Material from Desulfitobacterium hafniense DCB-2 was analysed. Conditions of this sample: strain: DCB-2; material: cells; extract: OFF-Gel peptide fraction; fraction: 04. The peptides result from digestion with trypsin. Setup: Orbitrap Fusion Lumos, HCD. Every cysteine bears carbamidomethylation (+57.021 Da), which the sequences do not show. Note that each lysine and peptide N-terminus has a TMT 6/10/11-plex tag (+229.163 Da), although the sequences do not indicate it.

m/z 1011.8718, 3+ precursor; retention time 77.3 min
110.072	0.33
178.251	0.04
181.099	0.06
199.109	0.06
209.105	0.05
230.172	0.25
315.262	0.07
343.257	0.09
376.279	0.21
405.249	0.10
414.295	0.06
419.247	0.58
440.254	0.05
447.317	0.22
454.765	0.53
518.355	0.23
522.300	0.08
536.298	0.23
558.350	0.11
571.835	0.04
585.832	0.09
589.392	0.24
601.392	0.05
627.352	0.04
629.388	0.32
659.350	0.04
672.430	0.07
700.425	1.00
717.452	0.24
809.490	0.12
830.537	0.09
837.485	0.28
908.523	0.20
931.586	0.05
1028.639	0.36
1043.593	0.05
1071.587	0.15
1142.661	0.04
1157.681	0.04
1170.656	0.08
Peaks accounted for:
| m/z | ion |
|---|---|
| 376.28 | y1 +K |
| 447.32 | y2 +A |
| 518.36 | y3 +A |
| 589.39 | y4 +A |
| 717.45 | y5 +Q |
| 830.54 | y6 +I |
| 931.59 | y7 +T |
| 1028.64 | y8 +P |
| 1157.68 | y9 +E |
| 343.26 | b1 +I |
| 414.30 | b2 +A |
| 558.35 | b4 +GS |
| 629.39 | b5 +A |
| 700.43 | b6 +A |
| 837.49 | b7 +H |
| 419.25 | b7^2 |
| 908.52 | b8 +A |
| 454.77 | b8^2 |
| 1071.59 | b9 +Y |
| 536.30 | b9^2 |
| 1170.66 | b10 +V |
| 585.83 | b10^2 |
| 659.35 | b11^2 +M[+15.9949] |
| 315.26 | a1 |
| 601.39 | a5 |
| 672.43 | a6 |
| 809.49 | a7 |
| 1043.59 | a9 |
| 1142.66 | a10 |
| 181.10 | int(PT-H2O) |
| 199.11 | int(PT) |
| 209.11 | int(AH) |
| 440.25 | int(PTIQ) |
| 110.07 | imm. H |
| 230.17 | tag ion |
Ranked matches:
- IAGSAAHAYVM[+15.9949]ENGGTTEPTIQAAAK, 99%
Modifications: oxidation on M11; Molecular formula: C125[13C]8H215N33[15N]2O43S; Calculated mass: 3032.5643 Da; Precursor error: +9.6 ppm; Species: Desulfitobacterium hafniense; Measured neutral mass: 3032.594 Da; Residues the ladder does not order: G3-S4, E12-T17